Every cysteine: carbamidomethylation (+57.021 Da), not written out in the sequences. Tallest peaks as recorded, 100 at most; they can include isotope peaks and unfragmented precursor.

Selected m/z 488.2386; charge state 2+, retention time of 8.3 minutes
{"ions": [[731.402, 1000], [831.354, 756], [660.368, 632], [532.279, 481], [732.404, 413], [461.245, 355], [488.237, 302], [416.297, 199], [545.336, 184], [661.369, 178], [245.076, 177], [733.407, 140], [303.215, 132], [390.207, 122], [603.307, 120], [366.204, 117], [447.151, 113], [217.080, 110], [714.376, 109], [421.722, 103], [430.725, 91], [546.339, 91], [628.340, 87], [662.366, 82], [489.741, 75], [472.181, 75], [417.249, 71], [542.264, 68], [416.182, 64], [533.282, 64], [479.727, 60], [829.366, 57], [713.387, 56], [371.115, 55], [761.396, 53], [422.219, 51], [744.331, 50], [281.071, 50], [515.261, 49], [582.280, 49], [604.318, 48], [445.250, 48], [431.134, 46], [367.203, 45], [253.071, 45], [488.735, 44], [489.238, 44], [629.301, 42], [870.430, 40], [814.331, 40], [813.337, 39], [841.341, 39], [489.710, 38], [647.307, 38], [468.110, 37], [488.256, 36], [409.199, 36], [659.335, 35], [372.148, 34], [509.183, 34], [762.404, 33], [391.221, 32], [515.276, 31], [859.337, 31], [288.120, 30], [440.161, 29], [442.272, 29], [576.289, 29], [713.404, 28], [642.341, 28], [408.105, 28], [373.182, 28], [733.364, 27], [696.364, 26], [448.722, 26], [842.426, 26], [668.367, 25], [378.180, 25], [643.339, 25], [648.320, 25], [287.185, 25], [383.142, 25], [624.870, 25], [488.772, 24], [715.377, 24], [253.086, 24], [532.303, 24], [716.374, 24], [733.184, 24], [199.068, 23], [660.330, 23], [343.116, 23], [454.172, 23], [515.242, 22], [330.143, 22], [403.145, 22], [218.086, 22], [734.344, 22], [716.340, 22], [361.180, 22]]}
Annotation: 303.215 y2, 416.297 y3, 545.336 y4, 660.368 y5, 731.402 y6, 366.204 y6²⁺, 430.725 y7²⁺, 245.076 b2, 431.134 b4, 829.366 b7, 713.387 y6-H2O, 714.376 y6-NH3, 842.426 y7-H2O, 421.722 y7-H2O²⁺, 217.080 a2, 288.120 a3, 403.145 a4, 479.727 p-NH3²⁺, 488.237 p²⁺, 488.735 p²⁺+i, 489.238 p²⁺+2i, 546.339 y4+i, 661.369 y5+i, 662.366 y5+2i, 715.377 y6-NH3+i, 732.404 y6+i, 733.407 y6+2i
Proposed peptides:
#1 DEADELRK - 99%
Mods: none; Formula: C39H66N12O17; Intensity explained: 50%; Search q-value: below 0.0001; Source protein: Apolipoprotein L2 (APOL2, Q9BQE5); Observed mass: 974.463 Da; Order taken from the database: none

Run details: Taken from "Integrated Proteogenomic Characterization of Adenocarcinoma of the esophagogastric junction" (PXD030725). The sample is from Homo sapiens. Experimental condition: material: esophagogastric junction tissue. Protein digestion was performed with trypsin. What were the spectra measured on? autoflex.